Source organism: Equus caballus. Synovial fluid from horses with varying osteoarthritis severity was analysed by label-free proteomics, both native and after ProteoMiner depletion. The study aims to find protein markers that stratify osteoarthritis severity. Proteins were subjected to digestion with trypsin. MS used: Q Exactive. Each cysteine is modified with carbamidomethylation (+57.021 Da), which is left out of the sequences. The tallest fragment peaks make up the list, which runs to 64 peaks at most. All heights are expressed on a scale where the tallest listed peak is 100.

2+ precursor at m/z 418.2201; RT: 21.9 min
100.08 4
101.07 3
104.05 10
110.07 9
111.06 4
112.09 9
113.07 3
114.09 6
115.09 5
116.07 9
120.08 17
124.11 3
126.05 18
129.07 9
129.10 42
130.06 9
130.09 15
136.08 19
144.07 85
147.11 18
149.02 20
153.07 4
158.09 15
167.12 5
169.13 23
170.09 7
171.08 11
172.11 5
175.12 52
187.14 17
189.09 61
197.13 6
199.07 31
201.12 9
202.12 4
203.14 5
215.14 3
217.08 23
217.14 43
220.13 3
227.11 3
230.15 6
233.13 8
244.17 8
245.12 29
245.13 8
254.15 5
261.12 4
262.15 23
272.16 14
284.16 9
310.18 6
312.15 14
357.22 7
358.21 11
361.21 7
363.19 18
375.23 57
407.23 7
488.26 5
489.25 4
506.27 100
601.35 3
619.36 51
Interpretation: DTLMISR (prob. 90%)
Mods: none
Elemental formula: C34H62N10O12S
Calculated monoisotopic mass: 834.4269 Da
Precursor error: -1.5 ppm
Bond coverage: 5 of 6
Measured neutral mass: 834.426 Da
Fragment assignments: 506.27 [y4], 189.09 [a2], 375.23 [y3], 175.12 [y1], 619.36 [y5], 217.14 [internal-LM-28], 199.07 [b2-18], 245.12 [y2-17], 217.08 [b2], 262.15 [y2], 187.14 [internal-TL-28], 158.09 [y1-17], 312.15 [b3-18], 358.21 [y3-17], 104.05 [imm(M)], 201.12 [internal-IS], 112.09 [imm(R-17)], 245.13 [internal-LM], 357.22 [y3-18], 197.13 [internal-TL-18], 488.26 [y4-18], 489.25 [y4-17], 601.35 [y5-18], 215.14 [internal-TL]